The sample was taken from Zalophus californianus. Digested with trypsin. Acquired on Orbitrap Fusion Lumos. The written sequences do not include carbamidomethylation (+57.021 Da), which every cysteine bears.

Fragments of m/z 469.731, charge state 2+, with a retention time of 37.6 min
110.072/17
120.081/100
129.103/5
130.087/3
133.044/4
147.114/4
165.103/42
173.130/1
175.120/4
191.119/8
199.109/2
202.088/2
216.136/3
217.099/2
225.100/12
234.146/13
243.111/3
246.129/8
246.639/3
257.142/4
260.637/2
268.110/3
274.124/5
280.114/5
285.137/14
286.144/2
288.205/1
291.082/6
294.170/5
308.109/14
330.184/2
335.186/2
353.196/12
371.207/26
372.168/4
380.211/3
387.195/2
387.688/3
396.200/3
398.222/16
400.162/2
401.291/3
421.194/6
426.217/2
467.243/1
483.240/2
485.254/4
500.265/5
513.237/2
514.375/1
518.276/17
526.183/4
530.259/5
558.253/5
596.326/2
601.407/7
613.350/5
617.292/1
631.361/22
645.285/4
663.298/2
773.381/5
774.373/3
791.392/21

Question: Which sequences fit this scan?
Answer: FCLFHSK (99%)

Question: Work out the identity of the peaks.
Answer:
147.114  y1+
234.146  y2+
371.207  y3+
518.276  y4+
631.361  y5+
791.392  y6+
396.200  y6++
308.109  b2+
421.194  b3+
129.103  y1-H2O+
130.087  y1-NH3+
216.136  y2-H2O+
353.196  y3-H2O+
500.265  y4-H2O+
613.350  y5-H2O+
773.381  y6-H2O+
774.373  y6-NH3+
387.195  y6-H2O++
387.688  y6-NH3++
280.114  a2+
225.100  internal HS
246.129  internal CL-CO
257.142  internal FH-CO
274.124  internal CL
285.137  internal FH
372.168  internal FHS
398.222  internal LFH
485.254  internal LFHS
558.253  internal CLFH
110.072  Imm-H
120.081  Imm-F
133.044  Imm-C(cam)

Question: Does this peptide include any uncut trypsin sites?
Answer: The peptide contains none.

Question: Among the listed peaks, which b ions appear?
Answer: b2 and b3.

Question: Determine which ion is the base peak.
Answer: Peak at m/z 120.081, assigned Imm-F: the immonium ion of phenylalanine.